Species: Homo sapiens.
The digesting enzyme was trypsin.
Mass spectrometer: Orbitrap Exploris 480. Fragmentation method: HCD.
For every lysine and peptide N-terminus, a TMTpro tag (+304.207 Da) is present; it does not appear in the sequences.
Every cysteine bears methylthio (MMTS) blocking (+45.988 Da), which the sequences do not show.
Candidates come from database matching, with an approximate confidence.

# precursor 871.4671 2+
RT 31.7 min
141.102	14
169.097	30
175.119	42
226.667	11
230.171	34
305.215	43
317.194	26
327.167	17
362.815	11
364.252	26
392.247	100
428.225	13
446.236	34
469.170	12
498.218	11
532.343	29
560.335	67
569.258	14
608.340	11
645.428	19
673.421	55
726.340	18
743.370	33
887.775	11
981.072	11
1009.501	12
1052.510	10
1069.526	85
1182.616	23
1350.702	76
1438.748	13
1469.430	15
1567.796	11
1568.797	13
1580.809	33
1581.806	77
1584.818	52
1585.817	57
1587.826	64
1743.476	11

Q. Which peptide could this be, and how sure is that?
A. SPALPTQPAEEAAR
Match probability: 0.99
Also possible: none close

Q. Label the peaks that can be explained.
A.
  141.102 int. PA-CO
  169.097 int. PA
  175.119 y1
  305.215 whole tag
  317.194 y3
  327.167 int. PTQ
  364.252 a1
  392.247 b1
  428.225 y4-H2O
  446.236 y4
  498.218 int. PAEEA
  532.343 a3
  560.335 b3
  569.258 int. PAEEAA
  608.340 int. PALPTQ
  645.428 a4
  673.421 b4
  726.340 y7-NH3
  743.370 y7
  1052.510 y10-NH3
  1069.526 y10
  1182.616 y11
  1350.702 y13

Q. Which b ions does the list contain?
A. b1, b3 and b4.

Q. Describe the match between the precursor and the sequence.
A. m/z (calc) = 871.4738; error = -7.7 ppm.

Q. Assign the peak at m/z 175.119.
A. The peak at m/z 175.119 is y1: the last residue (R), charge 1+.